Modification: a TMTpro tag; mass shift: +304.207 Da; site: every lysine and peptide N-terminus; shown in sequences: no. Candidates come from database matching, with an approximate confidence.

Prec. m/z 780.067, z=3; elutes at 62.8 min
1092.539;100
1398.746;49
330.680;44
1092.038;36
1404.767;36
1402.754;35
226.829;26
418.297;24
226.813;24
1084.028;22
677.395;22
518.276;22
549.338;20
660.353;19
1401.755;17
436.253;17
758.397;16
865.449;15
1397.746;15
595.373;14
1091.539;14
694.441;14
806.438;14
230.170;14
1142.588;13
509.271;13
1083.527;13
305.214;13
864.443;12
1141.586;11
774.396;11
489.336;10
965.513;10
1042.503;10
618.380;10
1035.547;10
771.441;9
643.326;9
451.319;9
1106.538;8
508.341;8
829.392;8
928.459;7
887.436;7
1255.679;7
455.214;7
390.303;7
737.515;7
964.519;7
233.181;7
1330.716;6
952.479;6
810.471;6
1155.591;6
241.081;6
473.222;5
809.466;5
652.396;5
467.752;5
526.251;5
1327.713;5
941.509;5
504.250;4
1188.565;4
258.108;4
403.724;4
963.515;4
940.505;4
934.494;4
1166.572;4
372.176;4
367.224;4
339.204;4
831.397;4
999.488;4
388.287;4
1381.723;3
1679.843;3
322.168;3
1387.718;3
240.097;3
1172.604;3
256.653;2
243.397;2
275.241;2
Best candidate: MIQEQTMLNVADNSGARR
Estimated confidence: fairly high, 90%
Chemical formula: C89[13C]7H165N29[15N]2O32S2
Monoisotopic mass: 2337.1854 Da
Cleavages seen: 8 of 17
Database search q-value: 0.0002
Residues the ladder does not order: L8-D12, N13-R18
Explained peaks:
660.353 y6
330.680 y6(2+)
1172.604 y11
831.397 y15(2+)
436.253 b1
549.338 b2
677.395 b3
806.438 b4
934.494 b5
1035.547 b6
1166.572 b7
643.326 y6-NH3
322.168 y6-NH3(2+)
829.392 y8-NH3
928.459 y9-NH3
1042.503 y10-NH3
1155.591 y11-NH3
774.396 parent-NH3(3+)
305.214 whole tag
Probable co-eluting peptide: LAEMDVSGK, 2+, precursor 779.44. Ions: y1 451.319, b2 489.336, y2 508.341, y3 595.373, b3 618.380, y4 694.441, y5 809.466, b5 864.443, y6 940.505, b6 963.515

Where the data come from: Proteolysis: trypsin. MS instrument: Orbitrap Fusion Lumos.